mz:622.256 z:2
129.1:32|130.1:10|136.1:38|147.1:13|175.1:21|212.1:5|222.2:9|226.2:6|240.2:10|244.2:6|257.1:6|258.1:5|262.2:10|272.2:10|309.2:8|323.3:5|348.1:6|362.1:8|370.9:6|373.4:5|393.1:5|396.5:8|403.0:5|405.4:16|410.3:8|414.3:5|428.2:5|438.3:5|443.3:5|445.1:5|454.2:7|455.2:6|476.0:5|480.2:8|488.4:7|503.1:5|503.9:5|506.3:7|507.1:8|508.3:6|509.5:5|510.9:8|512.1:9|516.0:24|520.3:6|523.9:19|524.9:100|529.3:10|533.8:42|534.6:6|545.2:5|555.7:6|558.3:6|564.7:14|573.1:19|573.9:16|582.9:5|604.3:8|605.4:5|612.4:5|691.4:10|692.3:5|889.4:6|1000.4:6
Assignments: y1-H2O at 129.1, y1 at 147.1, b2-NH3 at 240.2, y2-H2O at 244.2, b2 at 257.1, y2 at 262.2, y3 at 393.1, y4 at 480.2, y9 2+ at 558.3, y6 at 691.4, y6 13C at 692.3, y8-H3PO4 at 889.4
Putative IDs:
  KQS(ph)EPNSMDK - 75%
  KQSEPNS(ph)MDK - 20%
The fragments leave the site open.
Source protein: Sodium-driven chloride bicarbonate exchanger (Slc4a10, Q5DTL9)
Position in protein: 245-254
Observed mass: 1242.497 Da

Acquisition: Species sampled: Mus musculus. Mass spectrometer: Orbitrap Fusion Lumos. Fragments were measured at unit resolution, so match them within 0.5 m/z.